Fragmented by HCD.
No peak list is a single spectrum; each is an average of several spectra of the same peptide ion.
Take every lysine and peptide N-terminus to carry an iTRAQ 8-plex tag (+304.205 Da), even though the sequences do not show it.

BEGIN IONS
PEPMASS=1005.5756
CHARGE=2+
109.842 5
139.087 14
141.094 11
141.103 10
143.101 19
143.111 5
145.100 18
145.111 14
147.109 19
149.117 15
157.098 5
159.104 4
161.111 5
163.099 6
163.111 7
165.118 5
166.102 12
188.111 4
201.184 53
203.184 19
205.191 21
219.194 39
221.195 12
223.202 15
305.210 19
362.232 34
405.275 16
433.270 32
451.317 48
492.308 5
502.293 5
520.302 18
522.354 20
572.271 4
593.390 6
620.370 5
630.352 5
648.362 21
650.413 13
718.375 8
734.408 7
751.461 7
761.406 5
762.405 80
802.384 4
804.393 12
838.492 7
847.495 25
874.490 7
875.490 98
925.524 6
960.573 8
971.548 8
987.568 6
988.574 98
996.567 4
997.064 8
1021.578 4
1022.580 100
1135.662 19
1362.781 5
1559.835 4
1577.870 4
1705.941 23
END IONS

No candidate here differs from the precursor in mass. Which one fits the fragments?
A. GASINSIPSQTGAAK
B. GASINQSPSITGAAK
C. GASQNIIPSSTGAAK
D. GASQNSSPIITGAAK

Option C: GASQNIIPSSTGAAK.

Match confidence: 0.99
Fragment assignments: intact tag = 305.210; b1 = 362.232; a2 = 405.275; b2 = 433.270; y1 = 451.317; a3 = 492.308; b3-H2O = 502.293; b3 = 520.302; y2 = 522.354; y3 = 593.390; a4 = 620.370; b4-H2O = 630.352; b4 = 648.362; y4 = 650.413; a5 = 734.408; y5 = 751.461; b5 = 762.405; y6 = 838.492; a6 = 847.495; b6 = 875.490; y7 = 925.524; a7 = 960.573; b7-NH3 = 971.548; b7 = 988.574; parent-H2O²⁺ = 996.567; parent-NH3²⁺ = 997.064; y8 = 1022.580; y9 = 1135.662; y11 = 1362.781; b14 = 1559.835; y13 = 1577.870